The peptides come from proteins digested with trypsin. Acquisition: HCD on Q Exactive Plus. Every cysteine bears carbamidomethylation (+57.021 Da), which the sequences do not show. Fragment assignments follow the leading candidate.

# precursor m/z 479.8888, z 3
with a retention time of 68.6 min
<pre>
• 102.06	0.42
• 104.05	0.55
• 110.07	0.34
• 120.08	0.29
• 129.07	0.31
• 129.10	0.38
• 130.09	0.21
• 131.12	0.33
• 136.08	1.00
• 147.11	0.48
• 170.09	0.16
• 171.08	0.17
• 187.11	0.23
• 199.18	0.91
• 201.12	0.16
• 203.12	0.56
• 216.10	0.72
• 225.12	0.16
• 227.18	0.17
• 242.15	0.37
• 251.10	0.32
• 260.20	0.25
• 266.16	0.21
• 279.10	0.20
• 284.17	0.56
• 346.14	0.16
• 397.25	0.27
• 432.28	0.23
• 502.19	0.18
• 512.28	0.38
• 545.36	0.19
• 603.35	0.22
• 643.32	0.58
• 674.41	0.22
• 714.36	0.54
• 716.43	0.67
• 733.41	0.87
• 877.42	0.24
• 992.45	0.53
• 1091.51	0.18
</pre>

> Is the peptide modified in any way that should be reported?
No modification to report.

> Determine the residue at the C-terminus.
K (lysine).

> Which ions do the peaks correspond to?
- 104.05: Imm-M
- 110.07: Imm-H
- 129.10: y1-H2O
- 130.09: y1-NH3
- 136.08: Imm-Y
- 147.11: y1
- 216.10: b2
- 251.10: internal-DY-CO
- 266.16: y2-H2O
- 279.10: internal-DY
- 284.17: y2
- 346.14: internal-MVD
- 397.25: y3
- 512.28: y4
- 643.32: y5
- 714.36: y6
- 877.42: y7
- 992.45: y8
- 1091.51: y9

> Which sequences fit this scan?
TNMVDYAMDIHK [0.99]

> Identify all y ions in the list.
y1, y2, y3, y4, y5, y6, y7, y8 and y9.

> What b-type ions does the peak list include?
b2.

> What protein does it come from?
Eukaryotic translation initiation factor 3 subunit E (AXG93_3960s1480, A0A176VI58), residues 48 to 59.